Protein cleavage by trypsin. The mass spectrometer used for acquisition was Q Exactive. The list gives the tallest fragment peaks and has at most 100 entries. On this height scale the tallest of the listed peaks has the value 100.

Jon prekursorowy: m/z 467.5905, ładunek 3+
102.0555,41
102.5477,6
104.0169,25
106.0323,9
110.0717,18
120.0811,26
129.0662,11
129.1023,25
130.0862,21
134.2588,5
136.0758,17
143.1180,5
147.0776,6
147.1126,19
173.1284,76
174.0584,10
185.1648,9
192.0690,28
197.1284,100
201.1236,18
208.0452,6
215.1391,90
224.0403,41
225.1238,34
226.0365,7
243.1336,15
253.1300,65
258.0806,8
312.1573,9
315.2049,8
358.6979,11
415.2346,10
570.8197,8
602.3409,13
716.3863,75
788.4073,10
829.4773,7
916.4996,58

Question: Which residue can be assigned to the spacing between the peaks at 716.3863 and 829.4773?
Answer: The spacing of 113.0910 matches leucine or isoleucine (L/I), whose residue mass is 113.0841.

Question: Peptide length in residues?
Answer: The peptide is 12 residues long.

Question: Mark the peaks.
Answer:
* 147.1126 = y1 +K
* 315.2049 = y3 +PA
* 602.3409 = y5 +MR
* 716.3863 = y6 +N
* 358.6979 = y6²⁺
* 829.4773 = y7 +I
* 415.2346 = y7²⁺
* 916.4996 = y8 +S
* 243.1336 = b2 +EL
* 129.1023 = y1-H2O
* 130.0862 = y1-NH3
* 201.1236 = y2-NH3
* 570.8197 = y10-H2O²⁺
* 225.1238 = b2-H2O
* 102.0555 = a1
* 215.1391 = a2

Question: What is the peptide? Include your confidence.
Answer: ELELSINMRPAK
Conf.: very high
Could also be: none close

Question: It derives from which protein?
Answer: Probable tartrate dehydrogenase/decarboxylase (ycsA, P42958), residues 100 to 111.

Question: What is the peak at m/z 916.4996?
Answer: The peak at m/z 916.4996 is assigned to y8, which represents the last 8 residues (SINMRPAK), charge 1+.

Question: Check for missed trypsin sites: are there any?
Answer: The peptide contains none.